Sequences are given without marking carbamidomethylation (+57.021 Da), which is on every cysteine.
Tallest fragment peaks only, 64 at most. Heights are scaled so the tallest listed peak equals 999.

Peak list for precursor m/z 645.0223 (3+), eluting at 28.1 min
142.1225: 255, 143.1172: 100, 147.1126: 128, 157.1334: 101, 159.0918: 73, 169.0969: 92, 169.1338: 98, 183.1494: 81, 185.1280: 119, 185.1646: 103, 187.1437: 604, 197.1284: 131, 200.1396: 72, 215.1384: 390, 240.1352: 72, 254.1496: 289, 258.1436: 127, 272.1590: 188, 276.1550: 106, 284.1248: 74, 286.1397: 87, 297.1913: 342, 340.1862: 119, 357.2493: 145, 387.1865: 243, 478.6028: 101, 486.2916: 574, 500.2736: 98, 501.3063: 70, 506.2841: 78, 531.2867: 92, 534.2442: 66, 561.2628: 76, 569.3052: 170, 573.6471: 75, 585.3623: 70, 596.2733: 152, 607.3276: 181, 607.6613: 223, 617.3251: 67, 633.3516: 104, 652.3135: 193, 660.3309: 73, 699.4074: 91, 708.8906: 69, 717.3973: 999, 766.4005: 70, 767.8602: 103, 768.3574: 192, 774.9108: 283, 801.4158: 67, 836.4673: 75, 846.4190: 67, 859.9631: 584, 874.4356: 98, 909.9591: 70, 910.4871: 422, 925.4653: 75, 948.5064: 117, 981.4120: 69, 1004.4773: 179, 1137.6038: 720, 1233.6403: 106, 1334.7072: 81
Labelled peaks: 147.1126 -> y(1), 169.0969 -> internal PA, 187.1437 -> a(2), 197.1284 -> b(2)-H2O, 200.1396 -> internal AK, 215.1384 -> b(2), 254.1496 -> b(3)-H2O, 258.1436 -> y(2)-H2O, 272.1590 -> b(3), 276.1550 -> y(2), 284.1248 -> internal DPA, 286.1397 -> internal GLD, 297.1913 -> internal PAK, 340.1862 -> internal PIE, 387.1865 -> internal TGLD, 486.2916 -> y(4), 500.2736 -> b(5), 569.3052 -> y(10)^2, 573.6471 -> y(16)^3, 585.3623 -> y(5), 607.3276 -> y(17)^3, 607.6613 -> y(17)^3 M+1, 633.3516 -> y(11)^2, 699.4074 -> y(6), 708.8906 -> y(13)-NH3^2, 717.3973 -> y(13)^2, 766.4005 -> y(14)-NH3^2, 774.9108 -> y(14)^2, 836.4673 -> y(7), 859.9631 -> y(16)^2, 910.4871 -> y(17)^2, 1137.6038 -> y(10)
Putative peptide: ITGLDPAKPGFHNVPIEK
Posterior probability: 0.99
PTMs: none
Molecular formula: C89H141N23O25
Calculated monoisotopic mass: 1932.0469 Da
Matched intensity: 70%
Observed mass: 1932.045 Da
Order not shown by the fragments: P6-A7, P9-F11, P15-I16

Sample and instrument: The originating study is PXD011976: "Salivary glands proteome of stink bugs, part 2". Species: Nezara viridula. Sample conditions: material: salivary glands; sex and stage: mature female; extract: soluble protein extract, trypsin digest. Digestion of the proteins employed trypsin. Instrument | Q Exactive Plus.